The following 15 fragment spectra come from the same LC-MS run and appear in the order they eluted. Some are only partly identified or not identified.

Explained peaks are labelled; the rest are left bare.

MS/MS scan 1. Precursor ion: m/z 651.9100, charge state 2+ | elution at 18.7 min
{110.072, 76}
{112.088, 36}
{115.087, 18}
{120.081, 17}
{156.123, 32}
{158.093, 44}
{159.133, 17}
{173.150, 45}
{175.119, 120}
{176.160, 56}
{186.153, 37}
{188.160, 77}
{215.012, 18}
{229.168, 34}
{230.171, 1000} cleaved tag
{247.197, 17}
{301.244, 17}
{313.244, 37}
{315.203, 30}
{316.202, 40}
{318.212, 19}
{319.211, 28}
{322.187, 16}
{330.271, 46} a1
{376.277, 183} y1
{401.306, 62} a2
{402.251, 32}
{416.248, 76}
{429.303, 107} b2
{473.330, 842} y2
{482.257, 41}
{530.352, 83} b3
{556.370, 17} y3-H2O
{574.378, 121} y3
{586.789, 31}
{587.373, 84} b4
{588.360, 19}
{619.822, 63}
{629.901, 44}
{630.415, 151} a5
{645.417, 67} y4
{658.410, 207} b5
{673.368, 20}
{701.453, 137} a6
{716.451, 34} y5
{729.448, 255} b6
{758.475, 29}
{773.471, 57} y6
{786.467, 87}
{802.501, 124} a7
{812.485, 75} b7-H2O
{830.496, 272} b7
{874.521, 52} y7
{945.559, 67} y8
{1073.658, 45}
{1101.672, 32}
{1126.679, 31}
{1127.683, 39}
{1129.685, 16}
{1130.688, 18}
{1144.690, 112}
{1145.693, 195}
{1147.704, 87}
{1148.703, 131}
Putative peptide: K[+229.1629]ATGAATPK[+229.1629]
P(correct): 0.65
Not ruled out: [+229.1629]-KATGAATPK[+229.1629] (prob. 0.30)
The doubt is over which residue is modified.

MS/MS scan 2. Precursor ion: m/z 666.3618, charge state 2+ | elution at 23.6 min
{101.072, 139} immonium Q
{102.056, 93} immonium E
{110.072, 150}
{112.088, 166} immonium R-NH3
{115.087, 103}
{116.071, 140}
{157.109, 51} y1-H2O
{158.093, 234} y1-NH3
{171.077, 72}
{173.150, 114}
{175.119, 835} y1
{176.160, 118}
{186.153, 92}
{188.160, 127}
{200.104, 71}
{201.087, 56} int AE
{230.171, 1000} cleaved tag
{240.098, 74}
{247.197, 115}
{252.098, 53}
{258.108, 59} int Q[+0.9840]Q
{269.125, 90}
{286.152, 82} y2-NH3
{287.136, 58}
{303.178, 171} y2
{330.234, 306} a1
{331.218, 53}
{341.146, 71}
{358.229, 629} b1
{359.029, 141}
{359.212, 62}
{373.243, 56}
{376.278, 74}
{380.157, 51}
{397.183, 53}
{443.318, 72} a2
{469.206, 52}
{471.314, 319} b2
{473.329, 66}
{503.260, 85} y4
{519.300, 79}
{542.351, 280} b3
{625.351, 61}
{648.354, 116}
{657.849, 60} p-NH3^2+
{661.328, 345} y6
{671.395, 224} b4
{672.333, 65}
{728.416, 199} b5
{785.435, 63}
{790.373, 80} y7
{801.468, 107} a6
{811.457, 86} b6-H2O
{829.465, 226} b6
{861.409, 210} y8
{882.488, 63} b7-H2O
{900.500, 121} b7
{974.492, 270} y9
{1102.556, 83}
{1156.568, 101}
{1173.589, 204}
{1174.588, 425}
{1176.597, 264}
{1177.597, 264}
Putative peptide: [+229.1629]-QLAEGTAQ[+0.9840]QR
P(correct): 0.85
Not ruled out: [+229.1629]-QLAEGTAQQ[+0.9840]R (prob. 0.15)
The doubt is over which residue is modified.
PTMs: a TMT 6/10/11-plex tag on the N-terminus and deamidation on Q8 | Formula: C52[13C]4H95N16[15N]O20 | Theoretical neutral mass: 1330.7044 Da | Share of listed intensity explained: 63%

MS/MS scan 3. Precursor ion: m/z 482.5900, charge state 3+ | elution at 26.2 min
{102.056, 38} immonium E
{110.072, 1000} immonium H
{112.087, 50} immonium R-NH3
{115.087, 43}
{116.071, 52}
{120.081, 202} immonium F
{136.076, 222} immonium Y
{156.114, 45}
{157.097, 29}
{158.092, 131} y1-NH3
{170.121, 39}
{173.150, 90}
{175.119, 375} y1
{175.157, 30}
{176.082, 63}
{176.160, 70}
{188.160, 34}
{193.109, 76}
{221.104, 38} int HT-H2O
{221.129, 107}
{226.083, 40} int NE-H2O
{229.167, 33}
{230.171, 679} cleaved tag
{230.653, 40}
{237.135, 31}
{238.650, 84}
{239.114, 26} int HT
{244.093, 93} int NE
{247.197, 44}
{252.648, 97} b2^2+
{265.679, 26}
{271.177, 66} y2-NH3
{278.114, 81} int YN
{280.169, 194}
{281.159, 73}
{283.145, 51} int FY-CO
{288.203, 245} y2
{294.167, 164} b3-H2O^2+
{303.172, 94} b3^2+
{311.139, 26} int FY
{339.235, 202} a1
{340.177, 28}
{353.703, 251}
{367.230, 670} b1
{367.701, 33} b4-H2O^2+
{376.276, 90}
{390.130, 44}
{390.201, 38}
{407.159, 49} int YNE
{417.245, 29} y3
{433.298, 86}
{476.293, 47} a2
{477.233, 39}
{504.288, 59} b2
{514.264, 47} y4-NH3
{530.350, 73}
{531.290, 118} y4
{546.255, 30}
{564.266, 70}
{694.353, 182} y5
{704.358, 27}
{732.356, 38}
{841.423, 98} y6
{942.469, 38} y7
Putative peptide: [+229.1629]-HHTFYNELR
P(correct): 0.99
Not ruled out: none found
PTMs: a TMT 6/10/11-plex tag on the N-terminus | Formula: C63[13C]4H97N18[15N]O17 | Theoretical neutral mass: 1444.7414 Da | Share of listed intensity explained: 72%

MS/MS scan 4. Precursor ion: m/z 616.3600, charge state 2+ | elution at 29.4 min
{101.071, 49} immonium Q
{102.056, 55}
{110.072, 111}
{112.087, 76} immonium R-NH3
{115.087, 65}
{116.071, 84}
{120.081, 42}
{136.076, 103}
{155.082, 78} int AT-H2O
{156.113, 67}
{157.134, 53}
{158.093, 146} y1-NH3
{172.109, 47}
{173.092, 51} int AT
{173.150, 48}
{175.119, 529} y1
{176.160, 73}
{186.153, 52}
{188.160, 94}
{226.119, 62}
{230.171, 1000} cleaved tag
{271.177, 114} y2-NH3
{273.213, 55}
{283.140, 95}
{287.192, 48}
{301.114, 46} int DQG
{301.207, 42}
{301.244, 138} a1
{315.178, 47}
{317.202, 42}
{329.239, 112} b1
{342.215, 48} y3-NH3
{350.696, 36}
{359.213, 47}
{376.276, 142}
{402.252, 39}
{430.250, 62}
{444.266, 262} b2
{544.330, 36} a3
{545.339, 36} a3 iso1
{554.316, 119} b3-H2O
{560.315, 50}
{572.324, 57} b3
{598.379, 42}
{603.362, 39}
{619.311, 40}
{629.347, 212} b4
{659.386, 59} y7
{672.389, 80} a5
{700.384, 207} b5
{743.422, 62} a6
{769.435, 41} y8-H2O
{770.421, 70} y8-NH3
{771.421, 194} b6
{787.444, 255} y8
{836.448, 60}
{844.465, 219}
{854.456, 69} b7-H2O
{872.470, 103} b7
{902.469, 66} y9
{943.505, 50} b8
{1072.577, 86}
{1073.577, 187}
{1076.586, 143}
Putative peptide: [+229.1629]-VDQGAATALR with an M+1 precursor
P(correct): 0.99
Not ruled out: none found
PTMs: a TMT 6/10/11-plex tag on the N-terminus | Formula: C49[13C]4H92N15[15N]O17 | Theoretical neutral mass: 1229.6931 Da | Share of listed intensity explained: 64%

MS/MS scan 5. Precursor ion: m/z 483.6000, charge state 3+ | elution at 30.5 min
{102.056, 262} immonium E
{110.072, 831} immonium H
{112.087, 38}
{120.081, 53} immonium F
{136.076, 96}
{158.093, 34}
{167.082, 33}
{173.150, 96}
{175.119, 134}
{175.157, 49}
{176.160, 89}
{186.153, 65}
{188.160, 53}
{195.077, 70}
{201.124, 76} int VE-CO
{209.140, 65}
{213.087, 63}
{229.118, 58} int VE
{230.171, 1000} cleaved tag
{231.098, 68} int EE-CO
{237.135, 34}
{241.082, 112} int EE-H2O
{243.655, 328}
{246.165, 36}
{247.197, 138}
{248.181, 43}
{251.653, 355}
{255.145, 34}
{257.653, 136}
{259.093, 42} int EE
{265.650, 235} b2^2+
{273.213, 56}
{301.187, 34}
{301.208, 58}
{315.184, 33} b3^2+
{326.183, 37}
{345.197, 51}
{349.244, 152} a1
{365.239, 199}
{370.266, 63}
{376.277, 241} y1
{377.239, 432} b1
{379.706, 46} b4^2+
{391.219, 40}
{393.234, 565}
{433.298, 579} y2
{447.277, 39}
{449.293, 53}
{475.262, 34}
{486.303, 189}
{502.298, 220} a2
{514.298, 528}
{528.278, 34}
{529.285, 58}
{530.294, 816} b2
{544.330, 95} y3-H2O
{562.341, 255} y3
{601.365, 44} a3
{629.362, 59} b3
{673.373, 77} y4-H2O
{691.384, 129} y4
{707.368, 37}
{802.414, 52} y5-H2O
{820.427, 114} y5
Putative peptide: [+229.1629]-FH[+15.9949]VEEEGK[+229.1629]
P(correct): 0.70
Not ruled out: other (prob. 0.30)

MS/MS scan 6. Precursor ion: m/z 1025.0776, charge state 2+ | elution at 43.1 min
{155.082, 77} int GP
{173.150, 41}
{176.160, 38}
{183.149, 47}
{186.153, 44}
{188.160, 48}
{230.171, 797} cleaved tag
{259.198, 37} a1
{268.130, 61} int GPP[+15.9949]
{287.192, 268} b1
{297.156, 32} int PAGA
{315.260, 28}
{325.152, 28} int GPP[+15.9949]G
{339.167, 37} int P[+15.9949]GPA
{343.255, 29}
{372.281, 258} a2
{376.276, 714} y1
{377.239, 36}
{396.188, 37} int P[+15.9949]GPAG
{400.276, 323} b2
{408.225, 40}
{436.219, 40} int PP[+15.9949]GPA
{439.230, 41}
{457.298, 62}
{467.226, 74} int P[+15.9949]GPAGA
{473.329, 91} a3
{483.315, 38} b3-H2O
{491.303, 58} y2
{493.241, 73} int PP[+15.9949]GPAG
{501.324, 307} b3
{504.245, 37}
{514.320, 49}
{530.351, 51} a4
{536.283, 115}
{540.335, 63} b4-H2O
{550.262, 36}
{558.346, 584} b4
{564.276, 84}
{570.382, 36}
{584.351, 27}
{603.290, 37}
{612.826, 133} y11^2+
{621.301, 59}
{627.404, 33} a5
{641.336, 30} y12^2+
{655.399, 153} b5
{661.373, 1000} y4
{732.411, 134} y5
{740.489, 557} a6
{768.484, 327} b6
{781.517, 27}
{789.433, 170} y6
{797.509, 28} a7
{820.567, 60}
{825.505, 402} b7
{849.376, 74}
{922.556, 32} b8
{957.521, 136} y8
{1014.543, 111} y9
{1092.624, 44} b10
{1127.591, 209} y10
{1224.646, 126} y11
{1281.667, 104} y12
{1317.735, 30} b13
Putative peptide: [+229.1629]-GLTGPIGPP[+15.9949]GPAGAP[+15.9949]GDK[+229.1629]
P(correct): 0.75
Not ruled out: other (prob. 0.25)

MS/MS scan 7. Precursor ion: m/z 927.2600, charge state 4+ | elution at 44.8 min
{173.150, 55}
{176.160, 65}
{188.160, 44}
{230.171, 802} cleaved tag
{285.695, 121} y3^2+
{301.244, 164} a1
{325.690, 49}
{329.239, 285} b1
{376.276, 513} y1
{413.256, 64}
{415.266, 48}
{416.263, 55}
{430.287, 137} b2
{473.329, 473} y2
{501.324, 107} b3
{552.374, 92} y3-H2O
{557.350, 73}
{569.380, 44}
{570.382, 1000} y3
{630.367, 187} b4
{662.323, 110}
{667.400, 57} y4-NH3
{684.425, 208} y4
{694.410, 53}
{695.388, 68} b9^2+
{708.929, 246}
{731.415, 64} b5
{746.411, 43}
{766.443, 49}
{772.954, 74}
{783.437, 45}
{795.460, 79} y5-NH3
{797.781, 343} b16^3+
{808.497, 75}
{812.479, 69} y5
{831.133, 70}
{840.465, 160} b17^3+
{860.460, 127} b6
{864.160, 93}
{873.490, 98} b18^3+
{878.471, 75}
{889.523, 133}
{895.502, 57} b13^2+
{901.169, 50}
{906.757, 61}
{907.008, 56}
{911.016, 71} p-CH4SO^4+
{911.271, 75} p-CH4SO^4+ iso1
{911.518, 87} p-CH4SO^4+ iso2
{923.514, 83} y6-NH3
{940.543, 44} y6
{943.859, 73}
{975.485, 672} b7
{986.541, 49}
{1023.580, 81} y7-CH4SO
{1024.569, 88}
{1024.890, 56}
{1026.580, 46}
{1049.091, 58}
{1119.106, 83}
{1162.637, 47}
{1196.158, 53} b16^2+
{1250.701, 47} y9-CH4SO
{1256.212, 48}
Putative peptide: [+229.1629]-VTAETEN[+0.9840]GK[+229.1629]TVTVK[+229.1629]EDQVM[+15.9949]QQNPPK[+229.1629] with an M+1 precursor
P(correct): 0.90
Not ruled out: none found
PTMs: a TMT 6/10/11-plex tag on the N-terminus, deamidation on N7, a TMT 6/10/11-plex tag on K9, a TMT 6/10/11-plex tag on K14, oxidation on M19 and a TMT 6/10/11-plex tag on K25 | Formula: C148[13C]16H274N36[15N]4O53S | Theoretical neutral mass: 3704.0114 Da | Share of listed intensity explained: 74%

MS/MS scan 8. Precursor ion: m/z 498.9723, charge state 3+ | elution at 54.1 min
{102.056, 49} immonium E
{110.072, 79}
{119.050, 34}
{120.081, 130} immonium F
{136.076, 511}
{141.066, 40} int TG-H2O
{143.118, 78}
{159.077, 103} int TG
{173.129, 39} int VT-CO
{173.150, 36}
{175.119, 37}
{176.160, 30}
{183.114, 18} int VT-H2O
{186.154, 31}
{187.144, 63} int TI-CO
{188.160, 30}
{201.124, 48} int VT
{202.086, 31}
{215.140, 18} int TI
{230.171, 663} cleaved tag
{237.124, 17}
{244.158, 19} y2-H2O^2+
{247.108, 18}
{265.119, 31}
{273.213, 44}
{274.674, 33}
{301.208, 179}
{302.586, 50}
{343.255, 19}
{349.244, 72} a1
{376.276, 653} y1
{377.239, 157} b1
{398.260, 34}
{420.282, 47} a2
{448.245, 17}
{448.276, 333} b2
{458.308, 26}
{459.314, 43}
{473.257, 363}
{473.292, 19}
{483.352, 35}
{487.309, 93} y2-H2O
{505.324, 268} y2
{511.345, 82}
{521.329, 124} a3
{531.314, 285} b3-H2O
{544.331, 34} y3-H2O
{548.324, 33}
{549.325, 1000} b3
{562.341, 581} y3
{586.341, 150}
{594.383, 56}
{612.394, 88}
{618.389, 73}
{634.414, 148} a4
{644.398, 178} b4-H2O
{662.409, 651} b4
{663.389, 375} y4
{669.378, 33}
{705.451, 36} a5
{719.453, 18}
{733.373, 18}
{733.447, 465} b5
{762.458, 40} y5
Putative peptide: [+229.1629]-FATIAVTGEK[+229.1629]
P(correct): 0.99
Not ruled out: none found
PTMs: a TMT 6/10/11-plex tag on the N-terminus and a TMT 6/10/11-plex tag on K10 | Formula: C63[13C]8H117N13[15N]2O19 | Theoretical neutral mass: 1493.8859 Da | Share of listed intensity explained: 74%

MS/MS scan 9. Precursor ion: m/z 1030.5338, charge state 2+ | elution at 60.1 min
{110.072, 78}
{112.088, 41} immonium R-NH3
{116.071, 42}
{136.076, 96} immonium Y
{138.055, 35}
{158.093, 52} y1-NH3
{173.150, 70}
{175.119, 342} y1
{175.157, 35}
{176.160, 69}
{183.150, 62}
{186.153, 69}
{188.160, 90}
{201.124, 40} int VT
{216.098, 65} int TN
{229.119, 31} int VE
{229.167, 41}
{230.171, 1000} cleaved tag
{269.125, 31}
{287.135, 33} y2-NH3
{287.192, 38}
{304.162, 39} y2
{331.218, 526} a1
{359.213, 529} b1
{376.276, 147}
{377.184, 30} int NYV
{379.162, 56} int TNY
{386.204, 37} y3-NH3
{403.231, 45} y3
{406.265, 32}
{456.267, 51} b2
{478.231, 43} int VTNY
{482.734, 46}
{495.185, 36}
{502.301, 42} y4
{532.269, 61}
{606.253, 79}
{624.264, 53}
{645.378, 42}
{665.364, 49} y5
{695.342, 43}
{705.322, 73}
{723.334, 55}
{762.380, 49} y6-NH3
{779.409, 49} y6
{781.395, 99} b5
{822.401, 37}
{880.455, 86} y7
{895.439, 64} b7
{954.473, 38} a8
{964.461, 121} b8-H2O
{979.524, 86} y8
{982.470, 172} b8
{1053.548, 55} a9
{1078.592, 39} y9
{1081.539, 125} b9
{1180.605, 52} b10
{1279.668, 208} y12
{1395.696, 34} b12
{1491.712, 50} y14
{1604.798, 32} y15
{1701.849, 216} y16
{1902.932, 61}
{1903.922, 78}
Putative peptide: [+229.1629]-EPLD[-18.0106]DGGSVVTNYVVER
P(correct): 0.45
Not ruled out: [+229.1629]-EPLDD[-18.0106]GGSVVTNYVVER (prob. 0.45)
The doubt is over which residue is modified.

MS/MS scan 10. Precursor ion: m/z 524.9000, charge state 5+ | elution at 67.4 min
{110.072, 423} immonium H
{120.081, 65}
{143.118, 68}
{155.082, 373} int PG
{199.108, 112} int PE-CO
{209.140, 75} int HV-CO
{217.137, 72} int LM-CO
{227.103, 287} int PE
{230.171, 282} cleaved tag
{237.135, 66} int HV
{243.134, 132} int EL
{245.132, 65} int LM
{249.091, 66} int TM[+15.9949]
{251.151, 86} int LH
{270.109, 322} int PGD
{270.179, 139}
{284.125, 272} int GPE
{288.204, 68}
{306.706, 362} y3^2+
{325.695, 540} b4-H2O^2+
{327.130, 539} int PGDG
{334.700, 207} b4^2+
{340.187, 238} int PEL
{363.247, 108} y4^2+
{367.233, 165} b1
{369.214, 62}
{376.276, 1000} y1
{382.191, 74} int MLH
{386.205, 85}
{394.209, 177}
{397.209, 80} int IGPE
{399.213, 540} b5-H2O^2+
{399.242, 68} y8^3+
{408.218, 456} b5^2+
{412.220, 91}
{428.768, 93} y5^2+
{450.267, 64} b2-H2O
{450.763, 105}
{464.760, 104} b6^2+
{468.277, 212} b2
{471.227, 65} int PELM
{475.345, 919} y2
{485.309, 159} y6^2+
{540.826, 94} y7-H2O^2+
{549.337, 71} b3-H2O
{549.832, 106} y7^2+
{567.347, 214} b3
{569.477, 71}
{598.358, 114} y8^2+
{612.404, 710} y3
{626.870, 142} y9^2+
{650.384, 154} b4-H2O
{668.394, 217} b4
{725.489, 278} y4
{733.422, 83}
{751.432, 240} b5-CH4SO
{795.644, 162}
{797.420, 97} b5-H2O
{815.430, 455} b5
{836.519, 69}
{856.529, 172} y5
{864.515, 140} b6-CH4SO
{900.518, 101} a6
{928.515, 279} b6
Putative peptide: [+229.1629]-HTVTM[+15.9949]IPGDGIGPELMLHVK[+229.1629] with an M+1 precursor
P(correct): 0.90
Not ruled out: none found
PTMs: a TMT 6/10/11-plex tag on the N-terminus, oxidation on M5 and a TMT 6/10/11-plex tag on K20 | Formula: C111[13C]8H197N27[15N]2O32S2 | Theoretical neutral mass: 2618.4330 Da | Share of listed intensity explained: 91%

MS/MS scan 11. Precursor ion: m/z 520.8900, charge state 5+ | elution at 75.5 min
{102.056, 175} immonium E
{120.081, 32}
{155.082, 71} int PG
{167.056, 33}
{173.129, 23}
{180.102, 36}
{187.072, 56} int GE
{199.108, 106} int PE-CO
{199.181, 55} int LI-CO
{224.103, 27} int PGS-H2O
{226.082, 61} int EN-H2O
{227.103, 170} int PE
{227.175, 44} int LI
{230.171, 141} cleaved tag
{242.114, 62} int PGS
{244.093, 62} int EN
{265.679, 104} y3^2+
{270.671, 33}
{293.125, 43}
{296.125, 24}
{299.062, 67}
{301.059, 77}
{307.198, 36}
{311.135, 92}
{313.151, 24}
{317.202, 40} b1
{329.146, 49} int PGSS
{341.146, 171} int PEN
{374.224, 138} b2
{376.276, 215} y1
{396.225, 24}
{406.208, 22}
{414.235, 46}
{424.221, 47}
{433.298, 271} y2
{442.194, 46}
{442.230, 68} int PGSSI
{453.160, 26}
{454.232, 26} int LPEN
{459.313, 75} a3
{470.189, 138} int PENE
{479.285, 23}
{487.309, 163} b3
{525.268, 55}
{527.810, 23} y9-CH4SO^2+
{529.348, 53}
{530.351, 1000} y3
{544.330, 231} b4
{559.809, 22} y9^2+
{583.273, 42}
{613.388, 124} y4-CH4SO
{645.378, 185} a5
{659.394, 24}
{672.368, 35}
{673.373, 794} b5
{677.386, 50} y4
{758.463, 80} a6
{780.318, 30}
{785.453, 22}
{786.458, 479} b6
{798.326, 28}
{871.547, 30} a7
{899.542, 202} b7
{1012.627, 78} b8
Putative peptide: [+229.1629]-SGLGELILPENEPGSSIM[+15.9949]PGK[+229.1629] with an M+1 precursor
P(correct): 0.90
Not ruled out: [+229.1629]-SGLGELILPENEP[+15.9949]GSSIMPGK[+229.1629] with an M+1 precursor (prob. 0.10)
The doubt is over which residue is modified.
PTMs: a TMT 6/10/11-plex tag on the N-terminus, oxidation on M18 and a TMT 6/10/11-plex tag on K21 | Formula: C108[13C]8H193N25[15N]2O37S | Theoretical neutral mass: 2598.3980 Da | Share of listed intensity explained: 85%

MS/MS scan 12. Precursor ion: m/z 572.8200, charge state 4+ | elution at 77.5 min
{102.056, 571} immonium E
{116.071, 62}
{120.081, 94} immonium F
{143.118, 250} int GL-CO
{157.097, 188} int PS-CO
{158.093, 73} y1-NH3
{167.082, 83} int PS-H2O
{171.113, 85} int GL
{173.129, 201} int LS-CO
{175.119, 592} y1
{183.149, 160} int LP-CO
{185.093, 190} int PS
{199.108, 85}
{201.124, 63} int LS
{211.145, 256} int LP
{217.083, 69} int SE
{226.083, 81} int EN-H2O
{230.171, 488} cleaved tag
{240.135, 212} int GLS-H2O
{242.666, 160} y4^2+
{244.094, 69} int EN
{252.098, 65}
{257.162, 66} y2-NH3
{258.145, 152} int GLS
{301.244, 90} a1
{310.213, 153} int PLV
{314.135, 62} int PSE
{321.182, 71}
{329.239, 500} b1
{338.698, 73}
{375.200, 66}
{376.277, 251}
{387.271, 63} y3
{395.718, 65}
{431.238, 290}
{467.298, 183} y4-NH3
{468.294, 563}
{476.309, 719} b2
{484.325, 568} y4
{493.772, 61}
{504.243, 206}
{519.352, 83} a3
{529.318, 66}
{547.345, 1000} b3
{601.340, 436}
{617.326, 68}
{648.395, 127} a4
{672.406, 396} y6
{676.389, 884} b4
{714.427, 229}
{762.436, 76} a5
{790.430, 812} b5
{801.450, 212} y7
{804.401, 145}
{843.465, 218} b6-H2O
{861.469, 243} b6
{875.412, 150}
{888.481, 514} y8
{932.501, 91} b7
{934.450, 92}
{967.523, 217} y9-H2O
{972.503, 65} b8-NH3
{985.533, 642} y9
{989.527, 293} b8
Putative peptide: [+229.1629]-VFAENAAGLSLPSETSPLVR with an M+1 precursor
P(correct): 0.99
Not ruled out: none found
PTMs: a TMT 6/10/11-plex tag on the N-terminus | Formula: C99[13C]4H168N25[15N]O32 | Theoretical neutral mass: 2286.2423 Da | Share of listed intensity explained: 80%

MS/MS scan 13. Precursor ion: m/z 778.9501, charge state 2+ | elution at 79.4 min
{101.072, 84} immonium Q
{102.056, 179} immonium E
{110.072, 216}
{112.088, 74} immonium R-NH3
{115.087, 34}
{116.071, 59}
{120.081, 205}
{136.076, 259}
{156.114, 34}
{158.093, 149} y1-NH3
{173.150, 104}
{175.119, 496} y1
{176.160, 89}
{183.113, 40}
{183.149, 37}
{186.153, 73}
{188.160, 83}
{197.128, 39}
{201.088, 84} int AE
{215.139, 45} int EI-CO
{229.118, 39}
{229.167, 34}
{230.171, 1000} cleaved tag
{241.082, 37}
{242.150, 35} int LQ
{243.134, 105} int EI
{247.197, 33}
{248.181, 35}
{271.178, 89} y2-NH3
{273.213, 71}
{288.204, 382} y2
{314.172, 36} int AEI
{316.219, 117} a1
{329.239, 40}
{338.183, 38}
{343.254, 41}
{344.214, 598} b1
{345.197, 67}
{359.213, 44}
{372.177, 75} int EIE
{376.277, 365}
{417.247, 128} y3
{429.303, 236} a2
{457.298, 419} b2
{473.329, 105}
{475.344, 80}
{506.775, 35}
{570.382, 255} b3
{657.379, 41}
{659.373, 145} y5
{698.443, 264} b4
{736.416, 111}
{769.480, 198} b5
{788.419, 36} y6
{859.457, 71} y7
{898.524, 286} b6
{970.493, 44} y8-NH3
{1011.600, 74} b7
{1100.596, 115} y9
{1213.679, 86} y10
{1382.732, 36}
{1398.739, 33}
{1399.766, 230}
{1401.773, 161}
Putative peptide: [+229.1629]-NLLQAEIEELR
P(correct): 0.50
Not ruled out: [+229.1629]-NLLQAELEELR (prob. 0.50)
Leucine and isoleucine cannot be told apart here.

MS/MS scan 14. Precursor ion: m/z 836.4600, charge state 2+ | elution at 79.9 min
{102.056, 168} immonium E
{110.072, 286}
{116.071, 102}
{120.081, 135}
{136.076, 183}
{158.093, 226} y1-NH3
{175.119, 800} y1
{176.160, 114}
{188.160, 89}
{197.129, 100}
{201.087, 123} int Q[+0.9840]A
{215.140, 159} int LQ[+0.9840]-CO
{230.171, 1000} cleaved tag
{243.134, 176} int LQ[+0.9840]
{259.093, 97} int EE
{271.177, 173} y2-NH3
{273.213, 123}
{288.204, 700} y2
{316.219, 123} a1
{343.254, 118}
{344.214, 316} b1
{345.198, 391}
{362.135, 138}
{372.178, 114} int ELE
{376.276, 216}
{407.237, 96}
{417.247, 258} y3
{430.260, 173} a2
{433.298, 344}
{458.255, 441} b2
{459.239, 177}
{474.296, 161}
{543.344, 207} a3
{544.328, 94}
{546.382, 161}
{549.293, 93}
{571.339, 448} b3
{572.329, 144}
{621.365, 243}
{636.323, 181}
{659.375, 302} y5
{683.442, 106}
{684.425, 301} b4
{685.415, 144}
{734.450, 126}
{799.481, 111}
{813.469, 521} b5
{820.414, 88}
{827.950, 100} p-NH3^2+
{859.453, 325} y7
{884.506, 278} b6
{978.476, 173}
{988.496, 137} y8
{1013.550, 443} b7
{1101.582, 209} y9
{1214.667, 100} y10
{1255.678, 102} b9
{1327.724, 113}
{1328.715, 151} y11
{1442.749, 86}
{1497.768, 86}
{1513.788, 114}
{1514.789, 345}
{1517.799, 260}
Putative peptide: [+229.1629]-NNLLQ[+0.9840]AELEELR
P(correct): 0.99
Not ruled out: none found
PTMs: a TMT 6/10/11-plex tag on the N-terminus and deamidation on Q5 | Formula: C69[13C]4H123N18[15N]O25 | Theoretical neutral mass: 1670.9042 Da | Share of listed intensity explained: 61%

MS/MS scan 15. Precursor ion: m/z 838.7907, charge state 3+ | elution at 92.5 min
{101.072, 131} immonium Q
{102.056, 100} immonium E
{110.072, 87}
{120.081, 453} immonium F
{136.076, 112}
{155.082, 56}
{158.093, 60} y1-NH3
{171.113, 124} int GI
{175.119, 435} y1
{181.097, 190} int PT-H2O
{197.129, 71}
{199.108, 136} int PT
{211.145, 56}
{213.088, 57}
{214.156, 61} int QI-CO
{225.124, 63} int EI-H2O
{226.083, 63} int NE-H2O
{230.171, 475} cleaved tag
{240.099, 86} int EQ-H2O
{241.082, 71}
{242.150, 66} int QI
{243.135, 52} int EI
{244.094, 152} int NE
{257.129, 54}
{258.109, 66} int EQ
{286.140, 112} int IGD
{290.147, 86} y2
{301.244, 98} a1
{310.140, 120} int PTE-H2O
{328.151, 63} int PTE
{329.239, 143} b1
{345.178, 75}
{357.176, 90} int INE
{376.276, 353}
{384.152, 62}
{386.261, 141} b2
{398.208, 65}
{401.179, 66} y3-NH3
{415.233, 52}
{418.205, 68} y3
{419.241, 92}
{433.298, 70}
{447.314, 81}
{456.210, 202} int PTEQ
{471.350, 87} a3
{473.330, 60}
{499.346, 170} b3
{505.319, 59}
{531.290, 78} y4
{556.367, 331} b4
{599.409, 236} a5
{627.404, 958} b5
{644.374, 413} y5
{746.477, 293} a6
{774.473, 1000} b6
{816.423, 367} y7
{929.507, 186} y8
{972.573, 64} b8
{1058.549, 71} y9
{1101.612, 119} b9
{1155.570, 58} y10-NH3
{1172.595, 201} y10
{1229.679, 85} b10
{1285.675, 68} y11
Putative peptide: [+229.1629]-VGIGAFPTEQINEIGDLLQN[+0.9840]R
P(correct): 0.99
Not ruled out: none found
PTMs: a TMT 6/10/11-plex tag on the N-terminus and deamidation on N20 | Formula: C108[13C]4H181N28[15N]O36 | Theoretical neutral mass: 2513.3329 Da | Share of listed intensity explained: 85%

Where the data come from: The sample material stems from Mus musculus. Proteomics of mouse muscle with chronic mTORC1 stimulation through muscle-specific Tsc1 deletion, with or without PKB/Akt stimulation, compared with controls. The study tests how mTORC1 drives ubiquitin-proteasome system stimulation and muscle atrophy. Sample conditions: material: skeletal muscle. Cleaved with trypsin. The experiment used Q Exactive HF as its mass spectrometer.